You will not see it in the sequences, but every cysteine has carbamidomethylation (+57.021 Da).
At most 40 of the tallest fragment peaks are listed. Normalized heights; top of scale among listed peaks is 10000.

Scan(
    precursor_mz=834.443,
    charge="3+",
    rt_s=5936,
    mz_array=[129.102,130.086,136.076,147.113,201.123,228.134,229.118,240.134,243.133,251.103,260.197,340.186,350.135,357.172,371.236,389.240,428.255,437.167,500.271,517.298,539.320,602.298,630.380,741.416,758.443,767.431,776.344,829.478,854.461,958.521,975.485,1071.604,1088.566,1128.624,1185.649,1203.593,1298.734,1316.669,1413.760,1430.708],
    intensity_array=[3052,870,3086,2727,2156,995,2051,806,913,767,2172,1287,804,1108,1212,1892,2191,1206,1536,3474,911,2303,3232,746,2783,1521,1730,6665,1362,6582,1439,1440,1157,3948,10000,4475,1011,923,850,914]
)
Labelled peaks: 129.102 y1-H2O; 130.086 y1-NH3; 136.076 immonium Y; 147.113 y1; 201.123 a2; 228.134 int IGG; 229.118 b2; 243.133 int LE; 251.103 int SY; 260.197 y2; 340.186 b3-NH3; 350.135 int YAD; 389.240 y3; 428.255 b4; 437.167 int SYAD; 500.271 y4-NH3; 517.298 y4; 602.298 b11²⁺; 630.380 y5; 741.416 y6-NH3; 758.443 y6; 767.431 b7; 829.478 y7; 854.461 b8; 958.521 y8; 1071.604 y9; 1088.566 b10; 1128.624 y10; 1185.649 y11; 1203.593 b11; 1298.734 y12; 1316.669 b12; 1413.760 y13; 1430.708 b14
Call: VEKAPLESYADIGGLEAQIQEIK
Match confidence: 99%
Mods: none | Bond coverage: 17 of 22 | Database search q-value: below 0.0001

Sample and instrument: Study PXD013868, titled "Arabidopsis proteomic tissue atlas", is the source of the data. Species: Arabidopsis thaliana. The sample: strain: Columbia-0; genotype: wild type. Protease for the digest: trypsin. Which instrument and fragmentation? Q Exactive HF and HCD.